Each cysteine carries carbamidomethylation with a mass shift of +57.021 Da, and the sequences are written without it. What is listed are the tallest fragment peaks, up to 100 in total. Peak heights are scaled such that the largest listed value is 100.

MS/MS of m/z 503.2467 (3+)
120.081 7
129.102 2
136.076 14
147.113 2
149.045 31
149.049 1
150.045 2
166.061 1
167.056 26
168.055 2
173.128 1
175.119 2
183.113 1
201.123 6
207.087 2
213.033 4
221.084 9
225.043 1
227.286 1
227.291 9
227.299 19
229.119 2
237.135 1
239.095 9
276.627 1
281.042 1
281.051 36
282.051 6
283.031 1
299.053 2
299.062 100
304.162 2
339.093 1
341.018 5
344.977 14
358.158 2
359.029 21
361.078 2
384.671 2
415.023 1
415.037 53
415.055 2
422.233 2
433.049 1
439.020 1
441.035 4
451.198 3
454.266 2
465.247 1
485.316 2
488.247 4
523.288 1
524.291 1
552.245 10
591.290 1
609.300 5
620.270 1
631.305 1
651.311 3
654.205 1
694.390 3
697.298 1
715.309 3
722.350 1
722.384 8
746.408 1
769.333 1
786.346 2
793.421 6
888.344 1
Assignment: DIVHSGLAYTM[Oxidation]ER (high, 99%)
Molecular formula: C64H102N18O22S | Monoisotopic mass: 1506.7137 Da | Precursor error: +3.0 ppm | Matched intensity: 18% | Bond coverage: 9 of 12 | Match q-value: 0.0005 | From protein: Glutamate dehydrogenase 1, mitochondrial (GLUD1, P00367) | Location: 504-516 | Stretches of unproven order: D1-I2, V3-H4, S5-G6
Annotated peaks: Imm-Y = 136.076 | y1 = 175.119 | a2 = 201.123 | b2 = 229.119 | y4^2 = 276.627 | y2 = 304.162 | y5^2 = 358.158 | y6-18^2 = 384.671 | y3 = 451.198 | b4 = 465.247 | y4-64 = 488.247 | y4 = 552.245 | b6-18 = 591.290 | b6 = 609.300 | y11-18^2 = 631.305 | y5-64 = 651.311 | a7 = 694.390 | y5-18 = 697.298 | y5 = 715.309 | y6-64 = 722.350 | b7 = 722.384 | y6 = 786.346 | b8 = 793.421

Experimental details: Taxon: Homo sapiens. Enzyme: trypsin. Data were collected with HCD fragmentation on Orbitrap Exploris 480.